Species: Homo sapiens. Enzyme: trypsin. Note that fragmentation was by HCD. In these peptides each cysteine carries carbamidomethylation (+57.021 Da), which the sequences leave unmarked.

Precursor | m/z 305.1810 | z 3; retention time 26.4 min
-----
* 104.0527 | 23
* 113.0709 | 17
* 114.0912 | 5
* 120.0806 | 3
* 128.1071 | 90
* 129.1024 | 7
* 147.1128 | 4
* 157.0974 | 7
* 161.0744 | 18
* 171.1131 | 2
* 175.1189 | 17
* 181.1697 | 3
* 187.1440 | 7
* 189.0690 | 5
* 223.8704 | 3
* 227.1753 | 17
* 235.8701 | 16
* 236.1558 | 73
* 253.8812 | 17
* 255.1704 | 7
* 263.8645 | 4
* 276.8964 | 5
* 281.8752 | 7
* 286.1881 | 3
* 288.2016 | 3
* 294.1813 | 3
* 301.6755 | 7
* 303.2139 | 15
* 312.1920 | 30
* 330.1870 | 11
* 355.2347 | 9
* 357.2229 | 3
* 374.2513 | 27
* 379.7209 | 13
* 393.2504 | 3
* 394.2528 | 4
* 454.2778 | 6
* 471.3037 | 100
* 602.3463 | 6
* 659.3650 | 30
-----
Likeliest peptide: [+42.0106]-LVGMPAKR (very strong)
Modifications: acetylation on the N-terminus; Precursor error: -0.4 ppm; Protein match: Stress-70 protein, mitochondrial (HSPA9, P38646); Position in protein: 100-107; Protein's organism: Homo sapiens; Residues the ladder does not order: none
Peaks accounted for:
* 104.0527 = imm M
* 128.1071 = a1
* 129.1024 = internal-VG-28
* 157.0974 = internal-VG
* 161.0744 = internal-GM-28
* 175.1189 = y1
* 189.0690 = internal-GM
* 227.1753 = a2
* 236.1558 = y4(2+)
* 255.1704 = b2
* 286.1881 = y2-17
* 294.1813 = b3-18
* 301.6755 = y5(2+)
* 303.2139 = y2
* 312.1920 = b3
* 330.1870 = y6(2+)
* 357.2229 = y3-17
* 374.2513 = y3
* 379.7209 = y7(2+)
* 454.2778 = y4-17
* 471.3037 = y4
* 602.3463 = y5
* 659.3650 = y6